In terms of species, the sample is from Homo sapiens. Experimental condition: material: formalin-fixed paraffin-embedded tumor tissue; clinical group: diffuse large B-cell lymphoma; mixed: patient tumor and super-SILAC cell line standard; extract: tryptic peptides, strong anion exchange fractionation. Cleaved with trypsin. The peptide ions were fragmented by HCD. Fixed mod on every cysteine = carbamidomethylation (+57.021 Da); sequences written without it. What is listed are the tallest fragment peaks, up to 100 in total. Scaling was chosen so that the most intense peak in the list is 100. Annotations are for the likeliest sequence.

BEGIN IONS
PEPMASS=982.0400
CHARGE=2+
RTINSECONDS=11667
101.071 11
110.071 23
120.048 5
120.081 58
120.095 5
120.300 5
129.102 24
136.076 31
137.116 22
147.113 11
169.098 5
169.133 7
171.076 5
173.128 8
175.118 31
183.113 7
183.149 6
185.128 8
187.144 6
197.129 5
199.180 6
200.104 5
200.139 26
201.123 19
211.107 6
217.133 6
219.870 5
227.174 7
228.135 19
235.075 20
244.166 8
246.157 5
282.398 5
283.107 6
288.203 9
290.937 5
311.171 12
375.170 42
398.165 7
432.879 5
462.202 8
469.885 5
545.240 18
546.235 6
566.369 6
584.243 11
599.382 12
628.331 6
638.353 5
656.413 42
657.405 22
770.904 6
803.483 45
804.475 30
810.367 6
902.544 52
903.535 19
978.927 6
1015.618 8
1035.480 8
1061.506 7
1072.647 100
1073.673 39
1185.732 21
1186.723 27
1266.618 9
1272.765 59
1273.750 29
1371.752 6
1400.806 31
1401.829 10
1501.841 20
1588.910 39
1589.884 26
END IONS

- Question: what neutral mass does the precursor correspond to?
  The m/z less the proton mass (1.00728), all multiplied by 2, is 1962.065 Da.

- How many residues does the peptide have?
  18 residues.

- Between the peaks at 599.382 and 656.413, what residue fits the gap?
  Gap of 57.031 observed, consistent with residue mass 57.021 for glycine (G).

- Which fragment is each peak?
  175.118 -> y1+ +R; 288.203 -> y2+ +L; 599.382 -> y5+ +PTL; 656.413 -> y6+ +G; 803.483 -> y7+ +F; 902.544 -> y8+ +V; 1015.618 -> y9+ +I; 1072.647 -> y10+ +G; 1185.732 -> y11+ +L; 1272.765 -> y12+ +S; 1400.806 -> y13+ +Q; 1588.910 -> y15+ +ST; 228.135 -> b2+ +NL; 375.170 -> b3+ +M(ox); 462.202 -> b4+ +S; 211.107 -> b2-NH3+; 311.171 -> b3-CH4SO+; 545.240 -> b5-H2O+; 200.139 -> a2+; 173.128 -> int SL-CO; 183.113 -> int SL-H2O; 199.180 -> int LL-CO; 201.123 -> int SL; 227.174 -> int LL; 235.075 -> int M(ox)S; 101.071 -> imm. Q; 120.081 -> imm. F

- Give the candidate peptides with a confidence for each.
  NLM(ox)STQSLGIVFGPTLLR
Posterior probability: 0.99

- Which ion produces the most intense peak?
  m/z: 1072.647 | Ion: y10+ | Description: the last 10 residues (GIVFGPTLLR), charge 1+

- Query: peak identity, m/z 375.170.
  m/z 375.170 is labelled b3+, which refers to the first 3 residues (NLM), charge 1+.